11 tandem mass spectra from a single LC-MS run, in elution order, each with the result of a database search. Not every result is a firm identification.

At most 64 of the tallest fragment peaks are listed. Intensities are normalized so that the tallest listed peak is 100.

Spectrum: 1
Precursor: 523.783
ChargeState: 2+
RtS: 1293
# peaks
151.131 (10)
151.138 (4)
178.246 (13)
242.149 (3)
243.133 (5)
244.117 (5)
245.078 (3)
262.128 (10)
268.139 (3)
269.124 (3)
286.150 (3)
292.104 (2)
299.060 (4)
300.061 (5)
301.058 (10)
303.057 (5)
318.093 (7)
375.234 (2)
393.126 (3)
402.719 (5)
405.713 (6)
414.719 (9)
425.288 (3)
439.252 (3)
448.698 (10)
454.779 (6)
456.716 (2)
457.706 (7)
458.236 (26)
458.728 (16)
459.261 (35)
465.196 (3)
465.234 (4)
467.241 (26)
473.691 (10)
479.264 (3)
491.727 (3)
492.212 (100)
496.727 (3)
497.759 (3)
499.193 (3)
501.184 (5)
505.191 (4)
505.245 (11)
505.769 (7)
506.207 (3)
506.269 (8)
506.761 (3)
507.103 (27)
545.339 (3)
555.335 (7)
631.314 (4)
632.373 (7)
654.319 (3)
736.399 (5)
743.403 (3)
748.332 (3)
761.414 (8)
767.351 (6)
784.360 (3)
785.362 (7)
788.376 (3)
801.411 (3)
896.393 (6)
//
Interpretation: ERESGLRSL (0.99)
Chemical formula: C42H75N15O16 | Protein's organism: Homo sapiens | Stretches of unproven order: G5-L6
Labelled peaks: {"268.139": "b2-H2O", "269.124": "b2-NH3", "286.150": "b2", "375.234": "y3", "405.713": "b7-H2O++", "414.719": "b7++", "458.236": "b8++", "459.261": "y8++", "545.339": "y5", "632.373": "y6", "654.319": "b6-H2O", "743.403": "y7-H2O", "761.414": "y7"}

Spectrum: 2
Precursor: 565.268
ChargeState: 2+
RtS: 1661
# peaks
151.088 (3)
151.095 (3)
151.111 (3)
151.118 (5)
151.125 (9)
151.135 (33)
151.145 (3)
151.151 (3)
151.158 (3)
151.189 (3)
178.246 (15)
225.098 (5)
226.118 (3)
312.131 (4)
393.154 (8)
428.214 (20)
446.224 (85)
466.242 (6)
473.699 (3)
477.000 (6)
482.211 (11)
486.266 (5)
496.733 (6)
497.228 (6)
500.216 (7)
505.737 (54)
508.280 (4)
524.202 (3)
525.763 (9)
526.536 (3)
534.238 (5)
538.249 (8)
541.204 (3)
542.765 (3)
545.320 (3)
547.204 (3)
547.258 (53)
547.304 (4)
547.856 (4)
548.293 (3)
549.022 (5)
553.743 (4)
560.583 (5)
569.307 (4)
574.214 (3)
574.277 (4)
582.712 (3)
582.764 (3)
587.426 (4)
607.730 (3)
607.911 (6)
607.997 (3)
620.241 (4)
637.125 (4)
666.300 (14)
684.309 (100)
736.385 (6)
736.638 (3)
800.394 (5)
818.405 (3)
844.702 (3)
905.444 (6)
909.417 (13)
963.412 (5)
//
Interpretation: SHSPFQPQTT (0.99)
Chemical formula: C49H72N14O17 | Protein's organism: Homo sapiens | Stretches of unproven order: S1-H2, P4-F5, P7-Q8
Labelled peaks: {"225.098": "b2", "226.118": "internal QP", "312.131": "b3", "428.214": "y4-H2O", "446.224": "y4", "496.733": "b9-H2O++", "497.228": "b9-NH3++", "505.737": "b9++", "538.249": "b5-H2O", "574.277": "y5", "666.300": "b6-H2O", "684.309": "b6", "800.394": "y7-H2O", "818.405": "y7", "905.444": "y8", "909.417": "b8"}

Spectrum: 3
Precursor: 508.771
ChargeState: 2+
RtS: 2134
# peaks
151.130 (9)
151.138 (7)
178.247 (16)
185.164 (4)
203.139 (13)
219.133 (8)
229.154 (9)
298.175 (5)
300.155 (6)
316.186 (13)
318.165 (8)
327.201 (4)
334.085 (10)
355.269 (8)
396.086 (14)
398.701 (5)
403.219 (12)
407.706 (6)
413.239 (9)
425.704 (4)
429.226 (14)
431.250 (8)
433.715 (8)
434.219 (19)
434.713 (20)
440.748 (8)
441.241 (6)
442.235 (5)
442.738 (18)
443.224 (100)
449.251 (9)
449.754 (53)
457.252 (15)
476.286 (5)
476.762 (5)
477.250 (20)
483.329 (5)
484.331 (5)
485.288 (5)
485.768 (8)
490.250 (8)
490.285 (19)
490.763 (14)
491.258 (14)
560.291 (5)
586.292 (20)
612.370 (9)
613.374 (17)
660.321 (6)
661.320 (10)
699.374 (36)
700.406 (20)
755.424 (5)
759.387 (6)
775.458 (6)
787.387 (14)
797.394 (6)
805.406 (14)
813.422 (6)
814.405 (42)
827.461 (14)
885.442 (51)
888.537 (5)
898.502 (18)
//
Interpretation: TRAQELDAL (0.99)
Chemical formula: C42H73N13O16 | Stretches of unproven order: T1-R2, A3-Q4
Labelled peaks: {"203.139": "y2", "300.155": "y3-H2O", "318.165": "y3", "398.701": "b7-H2O++", "407.706": "b7++", "413.239": "y4-H2O", "431.250": "y4", "434.219": "b8-H2O++", "434.713": "b8-NH3++", "443.224": "b8++", "457.252": "b4", "560.291": "y5", "586.292": "b5", "699.374": "b6", "759.387": "y7", "814.405": "b7", "885.442": "b8"}

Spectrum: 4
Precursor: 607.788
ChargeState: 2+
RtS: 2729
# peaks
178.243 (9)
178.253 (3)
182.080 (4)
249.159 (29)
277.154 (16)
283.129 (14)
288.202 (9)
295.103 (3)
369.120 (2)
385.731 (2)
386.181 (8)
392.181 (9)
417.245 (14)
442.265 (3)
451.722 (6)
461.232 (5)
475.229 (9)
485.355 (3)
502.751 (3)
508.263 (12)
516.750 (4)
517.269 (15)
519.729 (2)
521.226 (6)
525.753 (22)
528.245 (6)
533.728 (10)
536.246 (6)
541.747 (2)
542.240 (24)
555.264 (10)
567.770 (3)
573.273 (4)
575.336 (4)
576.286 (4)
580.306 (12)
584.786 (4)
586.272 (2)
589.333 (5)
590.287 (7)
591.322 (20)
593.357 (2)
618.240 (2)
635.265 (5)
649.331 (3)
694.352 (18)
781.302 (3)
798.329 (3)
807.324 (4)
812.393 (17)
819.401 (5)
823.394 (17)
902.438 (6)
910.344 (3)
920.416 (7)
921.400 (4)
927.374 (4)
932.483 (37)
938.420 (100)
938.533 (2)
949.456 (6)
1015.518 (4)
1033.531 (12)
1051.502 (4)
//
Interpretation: YLDENYERI (0.99)
Chemical formula: C54H79N13O19 | Protein's organism: Homo sapiens | Stretches of unproven order: none
Labelled peaks: {"249.159": "a2", "277.154": "b2", "288.202": "y2", "392.181": "b3", "417.245": "y3", "521.226": "b4", "533.728": "b8-NH3++", "542.240": "b8++", "580.306": "y4", "618.240": "b5-NH3", "635.265": "b5", "694.352": "y5", "781.302": "b6-NH3", "798.329": "b6", "823.394": "y6", "910.344": "b7-NH3", "920.416": "y7-H2O", "921.400": "y7-NH3", "927.374": "b7", "938.420": "y7", "1051.502": "y8"}

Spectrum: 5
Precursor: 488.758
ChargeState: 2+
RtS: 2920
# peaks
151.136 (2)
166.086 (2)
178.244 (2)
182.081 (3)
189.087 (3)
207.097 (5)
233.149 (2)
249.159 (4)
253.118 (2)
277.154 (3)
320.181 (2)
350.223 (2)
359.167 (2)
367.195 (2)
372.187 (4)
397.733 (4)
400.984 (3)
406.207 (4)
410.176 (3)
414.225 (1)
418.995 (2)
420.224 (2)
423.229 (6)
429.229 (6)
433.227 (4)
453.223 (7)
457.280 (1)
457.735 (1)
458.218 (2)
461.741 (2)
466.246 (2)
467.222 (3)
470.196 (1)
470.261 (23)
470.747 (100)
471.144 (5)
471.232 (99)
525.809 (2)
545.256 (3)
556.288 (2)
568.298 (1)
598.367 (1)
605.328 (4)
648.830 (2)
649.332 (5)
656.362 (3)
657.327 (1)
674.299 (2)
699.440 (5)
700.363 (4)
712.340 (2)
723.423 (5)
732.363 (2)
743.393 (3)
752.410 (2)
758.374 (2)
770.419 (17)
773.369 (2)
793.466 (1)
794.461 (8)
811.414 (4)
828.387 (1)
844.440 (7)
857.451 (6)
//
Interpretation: THGIFTIST (0.90)
Chemical formula: C44H69N11O14 | Protein's organism: Homo sapiens | Stretches of unproven order: T1-I4
Labelled peaks: {"189.087": "y2-H2O", "207.097": "y2", "320.181": "y3", "420.224": "b8-H2O++", "429.229": "b8++", "556.288": "b5", "568.298": "y5", "752.410": "b7-H2O", "770.419": "b7", "857.451": "b8"}

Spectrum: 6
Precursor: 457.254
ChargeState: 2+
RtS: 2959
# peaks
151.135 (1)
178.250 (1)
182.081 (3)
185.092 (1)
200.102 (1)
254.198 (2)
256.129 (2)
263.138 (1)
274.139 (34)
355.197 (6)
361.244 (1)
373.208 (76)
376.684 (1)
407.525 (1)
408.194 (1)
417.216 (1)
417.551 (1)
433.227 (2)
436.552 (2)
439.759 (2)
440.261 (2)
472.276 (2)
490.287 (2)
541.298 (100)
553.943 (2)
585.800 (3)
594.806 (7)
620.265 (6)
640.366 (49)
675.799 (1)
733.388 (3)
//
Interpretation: AQIEVVPSA (0.95)
Chemical formula: C40H68N10O14 | Protein's organism: Homo sapiens | Stretches of unproven order: A1-Q2, I3-E4, P7-A9
Labelled peaks: {"185.092": "internal PS", "200.102": "b2", "256.129": "y3-H2O", "274.139": "y3", "355.197": "y4-H2O", "373.208": "y4", "472.276": "y5", "541.298": "b5", "640.366": "b6"}

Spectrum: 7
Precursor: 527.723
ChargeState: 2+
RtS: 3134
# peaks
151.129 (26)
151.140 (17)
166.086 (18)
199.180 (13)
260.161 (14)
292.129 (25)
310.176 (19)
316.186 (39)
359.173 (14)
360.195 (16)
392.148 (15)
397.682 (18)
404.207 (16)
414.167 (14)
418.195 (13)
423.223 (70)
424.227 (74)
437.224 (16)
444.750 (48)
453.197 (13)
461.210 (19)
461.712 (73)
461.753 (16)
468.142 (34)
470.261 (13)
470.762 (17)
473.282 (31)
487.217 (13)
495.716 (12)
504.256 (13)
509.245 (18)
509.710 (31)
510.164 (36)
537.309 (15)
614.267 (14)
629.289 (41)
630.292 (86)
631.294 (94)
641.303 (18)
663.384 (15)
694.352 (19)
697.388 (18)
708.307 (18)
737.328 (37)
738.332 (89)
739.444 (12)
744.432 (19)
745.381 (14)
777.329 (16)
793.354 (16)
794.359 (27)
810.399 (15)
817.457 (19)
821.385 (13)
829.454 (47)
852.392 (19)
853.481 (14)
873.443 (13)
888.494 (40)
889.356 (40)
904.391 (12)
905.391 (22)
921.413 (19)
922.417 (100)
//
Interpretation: M(ox)PLEEGDTF (0.85)
Chemical formula: C45H67N9O18S | Protein's organism: Homo sapiens | Stretches of unproven order: M1-E4, E5-T8
Labelled peaks: {"166.086": "y1", "423.223": "b4-CH4SO", "487.217": "b4", "889.356": "b8"}
Probable second peptide in the scan: LLDQIRQGI, charge 2, m/z 528.31; its peaks: b4 470.261, y4 473.282, b6 739.444, y7 829.454

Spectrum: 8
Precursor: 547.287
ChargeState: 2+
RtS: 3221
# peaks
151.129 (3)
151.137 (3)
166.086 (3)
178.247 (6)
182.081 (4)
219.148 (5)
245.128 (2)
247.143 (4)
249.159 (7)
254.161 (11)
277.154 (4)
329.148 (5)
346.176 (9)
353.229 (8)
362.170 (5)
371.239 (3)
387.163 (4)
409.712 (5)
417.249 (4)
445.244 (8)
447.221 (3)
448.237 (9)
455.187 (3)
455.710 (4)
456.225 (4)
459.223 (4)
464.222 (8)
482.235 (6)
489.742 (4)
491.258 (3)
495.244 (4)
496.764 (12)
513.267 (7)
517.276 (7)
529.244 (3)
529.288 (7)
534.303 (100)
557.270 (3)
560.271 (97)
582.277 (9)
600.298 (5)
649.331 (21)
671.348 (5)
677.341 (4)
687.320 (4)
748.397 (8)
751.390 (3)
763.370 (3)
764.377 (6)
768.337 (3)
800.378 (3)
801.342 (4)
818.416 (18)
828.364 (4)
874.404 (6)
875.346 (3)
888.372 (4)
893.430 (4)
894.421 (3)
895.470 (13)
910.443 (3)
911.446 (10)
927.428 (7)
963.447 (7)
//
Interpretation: TPFVDPRVY (0.99)
Chemical formula: C52H76N12O14 | Protein's organism: Homo sapiens | Stretches of unproven order: P6-V8
Labelled peaks: {"182.081": "y1", "219.148": "internal FV-CO", "245.128": "internal PF", "247.143": "internal FV", "254.161": "internal PR", "346.176": "b3", "353.229": "internal PRV", "362.170": "internal FVD", "417.249": "a4", "445.244": "b4", "448.237": "y7++", "459.223": "internal PFVD", "496.764": "y8++", "517.276": "y4-NH3", "534.303": "y4", "560.271": "b5", "649.331": "y5", "748.397": "y6", "895.470": "y7"}
Probable second peptide in the scan: ALQEASEAYL, charge 2, m/z 547.77; its peaks: y4 495.244, b5 513.267, y5 582.277, b6 600.298, b8 800.378, b9 963.447

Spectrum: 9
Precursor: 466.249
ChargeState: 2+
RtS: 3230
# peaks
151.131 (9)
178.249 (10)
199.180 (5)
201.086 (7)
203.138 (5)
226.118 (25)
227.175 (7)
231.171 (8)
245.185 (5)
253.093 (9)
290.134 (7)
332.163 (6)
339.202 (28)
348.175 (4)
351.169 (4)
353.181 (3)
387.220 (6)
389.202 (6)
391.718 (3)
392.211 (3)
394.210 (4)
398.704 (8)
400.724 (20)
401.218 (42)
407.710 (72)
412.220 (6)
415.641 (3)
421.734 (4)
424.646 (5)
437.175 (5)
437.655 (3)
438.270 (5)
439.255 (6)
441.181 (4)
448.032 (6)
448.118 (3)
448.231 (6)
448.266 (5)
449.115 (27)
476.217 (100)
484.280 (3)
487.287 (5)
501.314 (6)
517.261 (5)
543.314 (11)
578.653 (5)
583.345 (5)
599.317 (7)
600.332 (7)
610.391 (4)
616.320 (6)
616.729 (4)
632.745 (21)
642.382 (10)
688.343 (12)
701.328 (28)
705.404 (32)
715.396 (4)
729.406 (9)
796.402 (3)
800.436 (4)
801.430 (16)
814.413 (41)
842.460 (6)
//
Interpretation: ALM(ox)GSPQLV (0.99)
Chemical formula: C40H70N10O13S | Protein's organism: Homo sapiens | Stretches of unproven order: A1-M3, P6-Q7
Labelled peaks: {"231.171": "y2", "332.163": "b3", "339.202": "internal PQL", "412.220": "b5-CH4SO", "438.270": "y4-H2O", "439.255": "y4-NH3", "476.217": "b5", "543.314": "y5", "600.332": "y6", "701.328": "b7", "796.402": "b8-H2O", "814.413": "b8"}

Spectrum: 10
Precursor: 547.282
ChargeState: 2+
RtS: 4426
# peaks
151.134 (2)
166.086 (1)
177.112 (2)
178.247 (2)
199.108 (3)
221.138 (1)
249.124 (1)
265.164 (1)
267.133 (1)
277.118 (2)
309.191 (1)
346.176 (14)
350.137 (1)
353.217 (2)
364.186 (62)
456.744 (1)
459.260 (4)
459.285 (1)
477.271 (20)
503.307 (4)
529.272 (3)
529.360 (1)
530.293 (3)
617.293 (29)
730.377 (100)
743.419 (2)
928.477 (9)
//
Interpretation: YPQEVIPTF (0.99)
Chemical formula: C53H76N10O15 | Protein's organism: Homo sapiens | Stretches of unproven order: Y1-V5
Labelled peaks: {"166.086": "y1", "199.108": "internal PT", "249.124": "y2-H2O", "267.133": "y2", "346.176": "y3-H2O", "364.186": "y3", "459.260": "y4-H2O", "477.271": "y4", "617.293": "b5", "730.377": "b6", "928.477": "b8"}

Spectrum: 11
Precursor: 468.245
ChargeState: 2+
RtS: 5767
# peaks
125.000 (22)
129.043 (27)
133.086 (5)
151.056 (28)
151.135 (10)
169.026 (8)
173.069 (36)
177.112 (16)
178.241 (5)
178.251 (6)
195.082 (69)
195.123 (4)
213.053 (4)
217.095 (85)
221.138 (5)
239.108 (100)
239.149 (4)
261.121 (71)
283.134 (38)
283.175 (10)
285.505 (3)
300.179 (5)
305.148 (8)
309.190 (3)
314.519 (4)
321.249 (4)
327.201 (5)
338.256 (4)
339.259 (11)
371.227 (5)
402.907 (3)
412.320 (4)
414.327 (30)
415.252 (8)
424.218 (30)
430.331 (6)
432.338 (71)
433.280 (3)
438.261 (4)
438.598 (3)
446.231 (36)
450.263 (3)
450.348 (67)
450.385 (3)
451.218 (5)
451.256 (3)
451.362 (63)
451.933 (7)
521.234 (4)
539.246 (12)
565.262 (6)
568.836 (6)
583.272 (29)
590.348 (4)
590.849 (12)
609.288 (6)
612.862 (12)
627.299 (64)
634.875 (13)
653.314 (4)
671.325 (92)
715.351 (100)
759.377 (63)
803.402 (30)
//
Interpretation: VLNTGADVF (0.80)
Labelled peaks: {"309.190": "b3-H2O", "327.201": "b3", "451.218": "y4", "609.288": "y6", "653.314": "b7-H2O", "671.325": "b7"}

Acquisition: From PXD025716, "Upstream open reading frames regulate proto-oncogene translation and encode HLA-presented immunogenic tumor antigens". The sample is from Homo sapiens. Recorded for this sample: material: CD34-enriched hematopoietic progenitor cells from mobilized blood; clinical group: benign (no hematological malignancy); extract: HLA class I peptides (W6/32 immunoaffinity); method: nano-LC-MS/MS, Orbitrap Fusion Lumos, CID, positive. Digestion: none; peptides measured without protease treatment. MS2 fragmentation method: CID.